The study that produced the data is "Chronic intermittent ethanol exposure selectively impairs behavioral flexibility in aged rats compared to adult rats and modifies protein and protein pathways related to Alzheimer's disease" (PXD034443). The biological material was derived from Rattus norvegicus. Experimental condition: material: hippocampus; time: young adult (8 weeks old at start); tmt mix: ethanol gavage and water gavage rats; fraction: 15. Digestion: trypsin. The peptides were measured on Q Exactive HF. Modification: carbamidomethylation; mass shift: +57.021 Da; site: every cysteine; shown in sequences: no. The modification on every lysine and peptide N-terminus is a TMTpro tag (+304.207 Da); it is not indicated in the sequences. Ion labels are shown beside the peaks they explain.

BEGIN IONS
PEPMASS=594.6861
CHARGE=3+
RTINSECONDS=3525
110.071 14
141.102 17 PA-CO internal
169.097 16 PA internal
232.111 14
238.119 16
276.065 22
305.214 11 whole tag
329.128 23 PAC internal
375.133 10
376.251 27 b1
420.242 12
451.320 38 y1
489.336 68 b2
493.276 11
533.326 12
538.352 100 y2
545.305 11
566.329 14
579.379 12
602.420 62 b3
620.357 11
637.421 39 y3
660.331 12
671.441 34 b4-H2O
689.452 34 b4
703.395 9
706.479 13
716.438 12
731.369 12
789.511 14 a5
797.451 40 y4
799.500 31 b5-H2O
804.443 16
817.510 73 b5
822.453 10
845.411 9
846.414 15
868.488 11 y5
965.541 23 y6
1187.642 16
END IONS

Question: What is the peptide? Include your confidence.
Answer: AILSQPACVSK
How sure: almost certain, 99%
Alternatives: none

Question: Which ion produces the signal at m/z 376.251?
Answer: mz=376.251; ion=b1; description=the first residue (A), charge 1+